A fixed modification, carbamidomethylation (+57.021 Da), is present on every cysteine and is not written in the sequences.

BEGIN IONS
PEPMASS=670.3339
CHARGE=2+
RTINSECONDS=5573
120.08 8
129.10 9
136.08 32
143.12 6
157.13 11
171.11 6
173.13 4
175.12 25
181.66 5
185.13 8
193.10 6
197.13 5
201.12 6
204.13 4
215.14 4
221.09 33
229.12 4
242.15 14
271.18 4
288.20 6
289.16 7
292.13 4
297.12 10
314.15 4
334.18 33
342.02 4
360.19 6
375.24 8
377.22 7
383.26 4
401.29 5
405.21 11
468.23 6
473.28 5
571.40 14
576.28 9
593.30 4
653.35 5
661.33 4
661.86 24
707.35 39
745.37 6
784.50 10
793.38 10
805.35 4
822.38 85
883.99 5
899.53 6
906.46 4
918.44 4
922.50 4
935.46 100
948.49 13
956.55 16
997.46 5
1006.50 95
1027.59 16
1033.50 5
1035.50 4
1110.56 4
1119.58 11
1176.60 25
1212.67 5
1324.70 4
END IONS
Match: YGLALDNW[Dioxidation]SIR
Confidence: 90%
Modified residues: dioxidation on W8; Monoisotopic mass: 1338.6568 Da; Precursor mass error: -2.7 ppm; Backbone bonds with an ion: 10 of 10; Source protein: Probable enoyl-CoA hydratase EchA6 (echA6, P9WNP1); Species: Mycobacterium tuberculosis; Measured neutral mass: 1338.653 Da
Fragment assignments:
136.08	imm Y
143.12	internal GL-CO
157.13	internal LA-CO
171.11	internal GL
173.13	internal SI-CO
175.12	y(1)
185.13	internal LA
193.10	a(2)
201.12	internal SI
221.09	b(2)
229.12	internal LD
242.15	internal GLA
271.18	y(2)-NH3
288.20	y(2)
334.18	b(3)
375.24	y(3)
377.22	a(4)
405.21	b(4)
468.23	y(7)²⁺
576.28	y(4)-NH3
593.30	y(4)
661.33	prec-H2O²⁺
707.35	y(5)
805.35	y(6)-NH3
822.38	y(6)
918.44	y(7)-NH3
935.46	y(7)
1006.50	y(8)
1119.58	y(9)
1176.60	y(10)

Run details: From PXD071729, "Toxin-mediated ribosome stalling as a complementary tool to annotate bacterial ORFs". Organism: Mycobacterium tuberculosis H37Rv. Cleaved with trypsin. Acquired on Orbitrap Eclipse.